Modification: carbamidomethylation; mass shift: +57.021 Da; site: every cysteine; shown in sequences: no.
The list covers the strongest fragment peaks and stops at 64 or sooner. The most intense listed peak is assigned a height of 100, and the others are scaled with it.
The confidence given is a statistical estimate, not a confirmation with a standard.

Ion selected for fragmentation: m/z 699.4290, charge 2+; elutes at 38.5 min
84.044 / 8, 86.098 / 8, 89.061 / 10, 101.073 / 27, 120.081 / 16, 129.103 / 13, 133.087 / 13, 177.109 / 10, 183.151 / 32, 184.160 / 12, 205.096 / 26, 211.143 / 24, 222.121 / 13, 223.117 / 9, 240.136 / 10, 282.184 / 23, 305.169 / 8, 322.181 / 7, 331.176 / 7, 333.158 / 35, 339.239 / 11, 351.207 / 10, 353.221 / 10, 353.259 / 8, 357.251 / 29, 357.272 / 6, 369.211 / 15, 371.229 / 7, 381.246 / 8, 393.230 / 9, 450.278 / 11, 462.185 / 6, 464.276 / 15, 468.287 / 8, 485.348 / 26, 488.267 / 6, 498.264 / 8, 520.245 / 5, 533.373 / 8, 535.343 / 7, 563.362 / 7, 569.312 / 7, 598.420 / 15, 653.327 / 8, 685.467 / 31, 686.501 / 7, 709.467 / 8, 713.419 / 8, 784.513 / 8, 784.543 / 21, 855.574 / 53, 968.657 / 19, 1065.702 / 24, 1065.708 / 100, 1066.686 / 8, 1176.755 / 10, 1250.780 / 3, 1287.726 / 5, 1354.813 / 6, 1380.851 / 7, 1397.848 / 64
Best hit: FGQPIAVSIKPLK - almost certain
Modifications: none
Molecular formula: C67H112N16O16
Theoretical neutral mass: 1396.8442 Da
Mass error: -0.6 ppm
Share of listed intensity explained: 45%
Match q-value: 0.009
Termini: one end was not made by the enzyme
Ions assigned: Q-NH3 immonium at 84.044 | L/I immonium at 86.098 | Q immonium at 101.073 | F immonium at 120.081 | y1-H2O at 129.103 | b2 at 205.096 | internal-PIA at 282.184 | a3 at 305.169 | b3 at 333.158 | y3-H2O at 339.239 | y3 at 357.251 | internal-IAVS at 371.229 | internal-PIAVS at 468.287 | y4 at 485.348 | y5 at 598.420 | y6 at 685.467 | y7 at 784.543 | y8 at 855.574 | y9 at 968.657 | y10 at 1065.702 | y11-NH3 at 1176.755 | y12 at 1250.780

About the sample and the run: This one is from Schistosoma haematobium. Protein cleavage by trypsin. Mass spectrometer: TripleTOF 5600.